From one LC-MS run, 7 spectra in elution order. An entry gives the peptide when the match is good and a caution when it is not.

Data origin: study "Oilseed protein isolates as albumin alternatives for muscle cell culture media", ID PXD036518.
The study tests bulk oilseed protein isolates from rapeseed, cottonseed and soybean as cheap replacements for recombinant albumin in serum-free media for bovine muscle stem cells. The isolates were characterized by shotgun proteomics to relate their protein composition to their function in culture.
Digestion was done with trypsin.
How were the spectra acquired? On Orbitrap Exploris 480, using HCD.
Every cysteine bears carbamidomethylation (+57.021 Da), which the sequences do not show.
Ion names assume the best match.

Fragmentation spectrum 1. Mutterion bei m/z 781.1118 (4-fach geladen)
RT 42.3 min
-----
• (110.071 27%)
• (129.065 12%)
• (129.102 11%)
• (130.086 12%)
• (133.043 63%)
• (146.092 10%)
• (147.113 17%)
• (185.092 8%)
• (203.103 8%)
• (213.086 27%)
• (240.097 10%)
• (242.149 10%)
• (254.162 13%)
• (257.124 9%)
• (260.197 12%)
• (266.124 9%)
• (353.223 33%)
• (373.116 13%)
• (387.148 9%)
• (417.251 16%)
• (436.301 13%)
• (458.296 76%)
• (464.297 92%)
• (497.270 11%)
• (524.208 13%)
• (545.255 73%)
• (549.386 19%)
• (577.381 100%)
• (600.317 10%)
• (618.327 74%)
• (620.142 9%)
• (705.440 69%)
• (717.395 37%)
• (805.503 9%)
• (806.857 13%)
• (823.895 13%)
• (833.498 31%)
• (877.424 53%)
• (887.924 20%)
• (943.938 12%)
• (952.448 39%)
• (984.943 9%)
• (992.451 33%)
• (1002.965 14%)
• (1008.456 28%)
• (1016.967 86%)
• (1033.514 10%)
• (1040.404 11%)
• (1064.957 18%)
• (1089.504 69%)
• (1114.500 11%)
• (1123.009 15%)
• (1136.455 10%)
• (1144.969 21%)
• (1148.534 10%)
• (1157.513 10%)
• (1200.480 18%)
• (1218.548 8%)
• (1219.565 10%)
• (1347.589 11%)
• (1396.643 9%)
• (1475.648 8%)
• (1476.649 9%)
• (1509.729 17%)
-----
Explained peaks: 110.071 imm H; 129.102 y1-H2O; 130.086 y1-NH3; 133.043 imm C(cam); 147.113 y1; 185.092 int(PD-CO); 213.086 int(PD); 242.149 int(LQ); 254.162 b2; 257.124 int(QQ); 260.197 y2; 266.124 int(HQ); 353.223 b6++; 373.116 int(PDC); 387.148 int(QEE); 417.251 b7++; 436.301 a4; 458.296 y4; 464.297 b4; 497.270 b8++; 524.208 int(HQEE); 545.255 y9++; 549.386 a5; 577.381 b5; 600.317 y5-H2O; 618.327 y5; 705.440 b6; 717.395 y6; 805.503 a7; 806.857 y13++; 823.895 b13++; 833.498 b7; 877.424 y7; 887.924 b14++; 943.938 b15-NH3++; 952.448 b15++; 984.943 y16++; 992.451 y8; 1008.456 b16-NH3++; 1016.967 b16++; 1064.957 y17++; 1089.504 y9; 1114.500 b18-NH3++; 1123.009 b18++; 1136.455 y18-NH3++; 1144.969 y18++; 1200.480 y19-NH3++; 1218.548 y10; 1347.589 y11; 1396.643 b11; 1475.648 y12; 1476.649 y12 13C; 1509.729 b12
Best hit: RPPLLQQCCNELHQEEPDCVCPTLK (high, 99%)
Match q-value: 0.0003

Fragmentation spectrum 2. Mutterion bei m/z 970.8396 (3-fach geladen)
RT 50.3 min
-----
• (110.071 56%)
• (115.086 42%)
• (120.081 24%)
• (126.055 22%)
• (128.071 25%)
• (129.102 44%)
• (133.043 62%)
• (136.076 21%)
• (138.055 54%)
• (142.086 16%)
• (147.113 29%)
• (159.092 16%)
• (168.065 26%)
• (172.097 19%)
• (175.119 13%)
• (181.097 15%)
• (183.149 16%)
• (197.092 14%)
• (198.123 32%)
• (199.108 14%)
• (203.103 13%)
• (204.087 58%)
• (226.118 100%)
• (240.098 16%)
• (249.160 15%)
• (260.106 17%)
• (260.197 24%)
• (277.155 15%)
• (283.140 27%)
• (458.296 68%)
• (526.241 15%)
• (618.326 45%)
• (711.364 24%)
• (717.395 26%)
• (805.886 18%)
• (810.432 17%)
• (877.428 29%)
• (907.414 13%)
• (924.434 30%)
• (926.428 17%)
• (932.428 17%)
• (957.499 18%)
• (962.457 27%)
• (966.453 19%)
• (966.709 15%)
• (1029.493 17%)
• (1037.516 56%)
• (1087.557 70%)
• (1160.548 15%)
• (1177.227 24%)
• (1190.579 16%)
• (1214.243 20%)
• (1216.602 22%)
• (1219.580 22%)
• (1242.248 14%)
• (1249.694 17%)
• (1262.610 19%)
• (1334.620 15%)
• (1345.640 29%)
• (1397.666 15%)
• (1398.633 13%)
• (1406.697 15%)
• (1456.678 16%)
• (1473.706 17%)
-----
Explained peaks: 110.071 imm H; 129.102 y1-H2O; 136.076 imm Y; 147.113 y1; 159.092 imm W; 907.414 b9-NH3; 924.434 b9; 1037.516 b10; 1249.694 y12
Best hit: GSIHNNAMVLPQWNVNANAALYVTKGK (low, 60%); alternatively another sequence or form (low, 40%)

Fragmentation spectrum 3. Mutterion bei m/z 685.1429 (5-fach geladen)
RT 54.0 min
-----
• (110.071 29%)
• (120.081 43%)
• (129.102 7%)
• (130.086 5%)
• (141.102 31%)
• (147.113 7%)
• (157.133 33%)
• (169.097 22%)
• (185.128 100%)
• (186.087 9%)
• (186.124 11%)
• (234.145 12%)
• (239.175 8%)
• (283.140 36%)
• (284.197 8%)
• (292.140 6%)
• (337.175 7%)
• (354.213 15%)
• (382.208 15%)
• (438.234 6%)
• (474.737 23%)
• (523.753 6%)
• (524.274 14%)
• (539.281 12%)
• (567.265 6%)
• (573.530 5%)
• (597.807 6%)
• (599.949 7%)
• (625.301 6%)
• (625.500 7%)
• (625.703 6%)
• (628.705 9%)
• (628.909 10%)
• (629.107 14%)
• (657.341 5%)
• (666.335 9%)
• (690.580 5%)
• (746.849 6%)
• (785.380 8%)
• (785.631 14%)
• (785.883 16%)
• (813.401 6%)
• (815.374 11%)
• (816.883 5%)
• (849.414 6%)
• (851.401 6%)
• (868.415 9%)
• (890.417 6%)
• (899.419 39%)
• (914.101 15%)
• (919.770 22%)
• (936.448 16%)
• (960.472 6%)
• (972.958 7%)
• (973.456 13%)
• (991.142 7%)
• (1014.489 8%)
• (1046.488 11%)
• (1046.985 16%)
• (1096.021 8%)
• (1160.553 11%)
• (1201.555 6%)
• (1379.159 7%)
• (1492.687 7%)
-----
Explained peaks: 110.071 imm H; 120.081 imm F; 129.102 y1-H2O; 130.086 y1-NH3; 141.102 int(PA-CO); 147.113 y1; 157.133 a2; 169.097 int(PA); 185.128 b2; 186.087 int(AN); 234.145 y2; 283.140 int(PAN); 284.197 b3; 292.140 int(PGH); 382.208 int(VPAN); 438.234 y4; 523.753 y9-H2O++; 539.281 y5; 567.265 int(PGHFQ); 599.949 y16+++; 666.335 int(PGHFQV); 746.849 y13++; 815.374 y14++; 849.414 y7; 868.415 y22+++; 890.417 y16-H2O++; 899.419 y16++; 919.770 y24+++; 936.448 y8; 972.958 y17++; 973.456 y17++ 13C; 1014.489 b28+++; 1046.488 y18++; 1046.985 y18++ 13C; 1096.021 y19++; 1201.555 y10; 1379.159 y24++; 1492.687 y13
Best hit: IAVPANVPGHFQVFFPAHSGFHQSYFTGFSK (high, 99%)
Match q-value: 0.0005

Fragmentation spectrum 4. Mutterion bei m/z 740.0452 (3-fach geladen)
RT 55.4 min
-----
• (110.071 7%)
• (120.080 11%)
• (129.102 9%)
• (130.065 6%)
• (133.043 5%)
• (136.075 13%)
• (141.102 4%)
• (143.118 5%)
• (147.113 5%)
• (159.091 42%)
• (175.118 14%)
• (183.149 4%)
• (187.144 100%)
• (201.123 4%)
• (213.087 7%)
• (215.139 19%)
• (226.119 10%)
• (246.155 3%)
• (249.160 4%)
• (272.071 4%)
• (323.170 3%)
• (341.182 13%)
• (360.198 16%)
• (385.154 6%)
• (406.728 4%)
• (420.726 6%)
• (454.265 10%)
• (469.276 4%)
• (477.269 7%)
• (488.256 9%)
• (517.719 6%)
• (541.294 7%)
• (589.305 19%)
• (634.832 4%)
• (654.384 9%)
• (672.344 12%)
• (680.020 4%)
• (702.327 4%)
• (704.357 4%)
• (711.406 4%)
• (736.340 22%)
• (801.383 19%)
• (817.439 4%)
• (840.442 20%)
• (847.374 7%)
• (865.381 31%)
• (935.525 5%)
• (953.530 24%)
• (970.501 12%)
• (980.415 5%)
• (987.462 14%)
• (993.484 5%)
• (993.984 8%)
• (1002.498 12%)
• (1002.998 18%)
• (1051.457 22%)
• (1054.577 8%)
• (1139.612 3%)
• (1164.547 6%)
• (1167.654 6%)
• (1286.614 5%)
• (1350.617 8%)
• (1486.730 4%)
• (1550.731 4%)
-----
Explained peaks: 159.091 imm W; 175.118 y1; 187.144 a2; 201.123 int(LS); 213.087 int(PD); 215.139 b2; 341.182 int(PDK); 360.198 y3; 454.265 b9-H2O++; 488.256 y4; 517.719 y8-NH3++; 541.294 int(PDKLS); 589.305 y5; 654.384 int(PDKLSL); 672.344 y6-CH4SO; 736.340 y6; 801.383 y7-CH4SO; 847.374 y7-H2O; 865.381 y7; 970.501 y17-CH4SO++; 987.462 y8-CH4SO; 993.484 y17-H2O++; 993.984 y17-NH3++; 1002.498 y17++; 1002.998 y17++ 13C; 1051.457 y8; 1054.577 b10; 1164.547 y9; 1167.654 b11; 1286.614 y11-CH4SO; 1350.617 y11; 1486.730 y13-CH4SO; 1550.731 y13
Best hit: TLPDKLSLGELWEM(ox)TQGQR (high, 99%)
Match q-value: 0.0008

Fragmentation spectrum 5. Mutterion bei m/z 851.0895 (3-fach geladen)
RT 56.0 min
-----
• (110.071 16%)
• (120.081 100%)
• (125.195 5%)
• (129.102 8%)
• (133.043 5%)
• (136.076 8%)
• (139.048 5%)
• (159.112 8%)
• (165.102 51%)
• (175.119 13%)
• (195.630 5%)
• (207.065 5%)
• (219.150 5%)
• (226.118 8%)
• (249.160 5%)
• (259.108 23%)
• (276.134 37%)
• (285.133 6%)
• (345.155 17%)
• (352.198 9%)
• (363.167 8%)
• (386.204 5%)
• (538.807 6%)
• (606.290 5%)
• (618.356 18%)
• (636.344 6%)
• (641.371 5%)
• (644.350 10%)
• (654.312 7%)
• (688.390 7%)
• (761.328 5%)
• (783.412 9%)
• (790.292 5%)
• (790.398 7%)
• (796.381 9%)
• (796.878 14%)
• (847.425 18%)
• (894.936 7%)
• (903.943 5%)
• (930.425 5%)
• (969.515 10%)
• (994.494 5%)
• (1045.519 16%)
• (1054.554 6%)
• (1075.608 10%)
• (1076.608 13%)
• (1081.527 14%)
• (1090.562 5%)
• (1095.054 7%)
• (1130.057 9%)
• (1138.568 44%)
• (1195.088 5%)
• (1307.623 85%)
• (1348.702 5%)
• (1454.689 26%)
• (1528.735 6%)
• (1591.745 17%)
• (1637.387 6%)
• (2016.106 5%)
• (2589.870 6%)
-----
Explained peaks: 110.071 imm H; 120.081 imm F; 175.119 y1; 259.108 b2-NH3; 276.134 b2; 285.133 int(HF); 345.155 b3-H2O; 352.198 int(TLH); 363.167 b3; 386.204 int(GNIT); 618.356 y5; 654.312 y12++; 790.398 y7; 796.381 y14++; 796.878 y14++ 13C; 847.425 b8; 894.936 y16-NH3++; 994.494 y9; 1045.519 y19++; 1081.527 y10; 1095.054 y20++; 1130.057 y21-NH3++; 1138.568 y21++; 1307.623 y12; 1454.689 y13; 1591.745 y14
Best hit: FQSVGNITLHFPESFGGDTTQIR (high, 99%)
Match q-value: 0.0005

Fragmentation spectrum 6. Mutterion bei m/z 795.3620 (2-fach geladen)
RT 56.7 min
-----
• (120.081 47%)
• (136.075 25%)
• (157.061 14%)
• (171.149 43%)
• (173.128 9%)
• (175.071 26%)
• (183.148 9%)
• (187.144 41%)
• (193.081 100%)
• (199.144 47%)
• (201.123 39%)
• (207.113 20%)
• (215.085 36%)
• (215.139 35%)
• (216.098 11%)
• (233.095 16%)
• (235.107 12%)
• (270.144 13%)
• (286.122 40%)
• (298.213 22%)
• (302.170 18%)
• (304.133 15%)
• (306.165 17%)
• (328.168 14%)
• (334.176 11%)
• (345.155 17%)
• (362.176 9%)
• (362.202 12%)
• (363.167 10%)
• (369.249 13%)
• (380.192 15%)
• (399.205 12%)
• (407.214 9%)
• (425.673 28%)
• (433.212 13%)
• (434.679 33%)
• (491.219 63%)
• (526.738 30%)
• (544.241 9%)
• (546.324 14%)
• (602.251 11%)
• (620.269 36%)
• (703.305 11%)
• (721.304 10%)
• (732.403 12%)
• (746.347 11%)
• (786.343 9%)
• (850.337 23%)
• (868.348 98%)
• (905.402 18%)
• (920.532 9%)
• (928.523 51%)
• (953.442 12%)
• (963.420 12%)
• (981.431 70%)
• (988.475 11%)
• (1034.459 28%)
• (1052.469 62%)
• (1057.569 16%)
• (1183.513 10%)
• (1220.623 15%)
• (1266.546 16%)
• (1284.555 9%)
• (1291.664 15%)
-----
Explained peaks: 120.081 imm F; 173.128 int(LS-CO); 175.071 y2-H2O; 187.144 int(TL-CO); 193.081 y2; 201.123 int(LS); 207.113 a2; 215.085 int(MT-H2O); 215.139 int(TL); 216.098 int(SQ); 233.095 int(MT); 235.107 b2; 286.122 int(AMT-H2O); 302.170 int(TLS); 304.133 int(AMT); 306.165 y3; 345.155 b3-H2O; 362.176 int(TM(ox)L); 363.167 b3; 407.214 y4; 433.212 int(TM(ox)LA); 491.219 b4; 602.251 b5-H2O; 620.269 b5; 703.305 b6-H2O; 850.337 b7-H2O; 868.348 b7; 953.442 a8; 963.420 b8-H2O; 981.431 b8; 988.475 b9-CH4SO; 1034.459 b9-H2O; 1052.469 b9; 1183.513 b10; 1266.546 b11-H2O; 1284.555 b11
Best hit: FSQQETM(ox)LAMTLSS (high, 99%)
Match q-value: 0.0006
Probable second peptide in the scan: VVVAYEPVWAIGTGK [z=2] - 199.144 b2; 298.213 b3; 362.202 y4; 369.249 b4; 546.324 y6; 732.403 y7; 928.523 y9; 1057.569 y10; 1220.623 y11; 1291.664 y12

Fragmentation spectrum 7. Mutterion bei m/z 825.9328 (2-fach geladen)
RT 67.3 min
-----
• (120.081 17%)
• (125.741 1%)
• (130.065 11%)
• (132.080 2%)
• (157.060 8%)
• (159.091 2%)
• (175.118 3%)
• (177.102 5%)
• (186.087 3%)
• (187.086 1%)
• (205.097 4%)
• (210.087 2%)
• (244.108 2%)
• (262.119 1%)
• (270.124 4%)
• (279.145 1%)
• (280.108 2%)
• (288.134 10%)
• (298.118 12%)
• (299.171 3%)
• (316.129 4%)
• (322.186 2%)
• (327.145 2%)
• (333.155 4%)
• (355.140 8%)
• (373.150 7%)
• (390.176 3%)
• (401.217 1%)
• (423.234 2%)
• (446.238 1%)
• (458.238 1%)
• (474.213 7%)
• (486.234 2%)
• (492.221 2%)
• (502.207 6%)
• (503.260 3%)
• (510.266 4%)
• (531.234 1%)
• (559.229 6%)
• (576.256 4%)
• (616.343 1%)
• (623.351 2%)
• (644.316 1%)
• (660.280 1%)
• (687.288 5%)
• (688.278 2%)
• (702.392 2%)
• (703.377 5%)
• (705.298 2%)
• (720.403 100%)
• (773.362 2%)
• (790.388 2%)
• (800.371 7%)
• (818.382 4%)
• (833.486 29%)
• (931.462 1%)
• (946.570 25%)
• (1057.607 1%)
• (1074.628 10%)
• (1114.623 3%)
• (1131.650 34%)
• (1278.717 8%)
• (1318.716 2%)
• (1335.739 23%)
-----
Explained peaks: 120.081 imm F; 159.091 imm W; 175.118 y1; 177.102 int(GF-CO); 186.087 int(GQ); 205.097 int(GF); 244.108 int(WG); 262.119 int(GFG); 288.134 a2; 298.118 b2-H2O; 299.171 int(GQL); 316.129 b2; 322.186 y2; 333.155 int(FGQ); 355.140 b3-H2O; 373.150 b3; 390.176 int(GFGQ); 423.234 y3; 446.238 int(FGQL); 502.207 b4-H2O; 510.266 y4; 559.229 b5-H2O; 623.351 y5; 687.288 b6-H2O; 702.392 y6-H2O; 703.377 y6-NH3; 705.298 b6; 720.403 y6; 790.388 a7; 800.371 b7-H2O; 818.382 b7; 833.486 y7; 931.462 b8; 946.570 y8; 1057.607 y9-NH3; 1074.628 y9; 1114.623 y10-NH3; 1131.650 y10; 1278.717 y11; 1318.716 y12-NH3; 1335.739 y12
Best hit: EWGFGQLIPLSTFR (high, 99%)
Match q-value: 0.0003